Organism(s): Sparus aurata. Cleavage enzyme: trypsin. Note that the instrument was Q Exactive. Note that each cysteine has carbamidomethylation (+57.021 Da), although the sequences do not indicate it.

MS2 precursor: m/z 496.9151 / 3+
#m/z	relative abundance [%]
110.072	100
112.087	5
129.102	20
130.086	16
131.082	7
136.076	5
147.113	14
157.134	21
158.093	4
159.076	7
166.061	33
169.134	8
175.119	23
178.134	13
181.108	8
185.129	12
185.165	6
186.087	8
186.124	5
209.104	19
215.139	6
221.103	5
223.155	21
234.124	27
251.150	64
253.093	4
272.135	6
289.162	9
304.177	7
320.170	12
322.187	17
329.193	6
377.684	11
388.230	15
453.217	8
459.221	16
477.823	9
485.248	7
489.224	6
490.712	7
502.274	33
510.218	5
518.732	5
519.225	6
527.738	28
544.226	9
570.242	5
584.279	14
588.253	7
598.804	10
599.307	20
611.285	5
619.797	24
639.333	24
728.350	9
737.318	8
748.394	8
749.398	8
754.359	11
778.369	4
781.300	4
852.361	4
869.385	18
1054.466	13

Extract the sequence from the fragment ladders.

The precursor at m/z 496.9151, charge 3+, has a neutral mass of 1487.723 Da.

y series from the C-terminal end, starting value H2O + H+ (19.018):
y1 175.119: +156.101 = R
y2 289.162: +114.043 = N
y3 388.230: +99.068 = V
y4 502.274: +114.044 = N
y5 639.333: +137.059 = H
y6 754.359: +115.026 = D
y7 869.385: +115.026 = D
y9 1054.466: +185.081 = possibly A + N, or G + Q (order not shown)
Taking the last y ion from MH+ leaves 434.26 = a gap, left open

b fragments, read from the N-terminus, starting with one proton (1.007):
b2 251.150: +250.143 = possibly H + L/I (order not shown)
b3 322.187: +71.037 = A

Between the cleavages of b 322.187 and y 1054.466, by the precursor mass: 113.09 = L/I

So far the sequence reads <250.143>AL<185.081>DDHNVNR, with masses in place of the unread parts. Leu and Ile weigh the same, so both are written L.

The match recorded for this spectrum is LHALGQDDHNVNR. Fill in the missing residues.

LH weighs 250.143, for the gap of 250.143.
GQ weighs 185.080, for the gap of 185.081.
Calculated mass 1487.723 Da; observed 1487.723 Da.

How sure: confident
Interpreted peaks: y1 (175.119); y2 (289.162); y3 (388.230); y4 (502.274); y5 (639.333); y5^2 (320.170); y6 (754.359); y6^2 (377.684); y7 (869.385); y9 (1054.466); y9^2 (527.738); y10^2 (584.279); y11^2 (619.797); y12^3 (459.221); b2 (251.150); b3 (322.187); y1-NH3 (158.093); y2-NH3 (272.135); y4-NH3 (485.248); y7-NH3 (852.361); y8-NH3^2 (490.712); y9-H2O^2 (518.732); y9-NH3^2 (519.225); y11-NH3^2 (611.285); b3-H2O (304.177); a2 (223.155); internal-AL-CO (157.134); internal-HA-CO (181.108); internal-AL (185.129); internal-GQ (186.087); internal-HA (209.104); internal-DH (253.093); imm. H (110.072); imm. R-NH3 (112.087)